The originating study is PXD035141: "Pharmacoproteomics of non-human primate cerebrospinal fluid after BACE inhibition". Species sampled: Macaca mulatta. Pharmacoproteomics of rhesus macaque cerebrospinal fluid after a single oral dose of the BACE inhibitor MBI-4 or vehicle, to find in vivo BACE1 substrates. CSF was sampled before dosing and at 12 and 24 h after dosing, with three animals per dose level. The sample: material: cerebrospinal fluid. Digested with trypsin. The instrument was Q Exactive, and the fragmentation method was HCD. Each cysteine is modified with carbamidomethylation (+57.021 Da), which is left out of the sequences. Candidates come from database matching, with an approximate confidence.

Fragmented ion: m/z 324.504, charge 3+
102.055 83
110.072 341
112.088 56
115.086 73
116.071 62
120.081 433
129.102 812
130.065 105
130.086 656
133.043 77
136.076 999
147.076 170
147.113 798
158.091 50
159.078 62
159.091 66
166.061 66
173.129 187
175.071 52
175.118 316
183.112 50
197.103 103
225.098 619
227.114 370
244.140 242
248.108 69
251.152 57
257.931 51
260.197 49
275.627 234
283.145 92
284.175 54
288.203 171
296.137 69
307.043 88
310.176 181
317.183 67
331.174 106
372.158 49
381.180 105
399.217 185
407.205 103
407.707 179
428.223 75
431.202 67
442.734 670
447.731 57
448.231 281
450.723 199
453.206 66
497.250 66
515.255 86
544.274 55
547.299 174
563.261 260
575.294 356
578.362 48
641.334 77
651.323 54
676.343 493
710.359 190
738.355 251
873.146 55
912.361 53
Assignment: SSRPSFYK
How sure: high, 99%
Not ruled out: none in contention
Molecular formula: C44H66N12O13
Calculated monoisotopic mass: 970.4872 Da
Explained intensity: 44%
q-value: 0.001
Organism: Macaca mulatta
Neutral mass: 970.490 Da
Fragment assignments:
- 112.088: imm(R-17)
- 120.081: imm(F)
- 129.102: y1-18
- 130.086: y1-17
- 136.076: imm(Y)
- 147.076: a2
- 147.113: y1
- 175.071: b2
- 310.176: y2
- 331.174: b3
- 399.217: y6^2
- 428.223: b4
- 442.734: y7^2
- 497.250: b5-18
- 515.255: b5
- 544.274: y4
- 641.334: y5
Probably co-isolated: ASHLDCIR, 3+, precursor 324.50. Ions: b2 159.078, y1 175.118, y2 288.203, b3 296.137, y3 448.231, y4 563.261, y5 676.343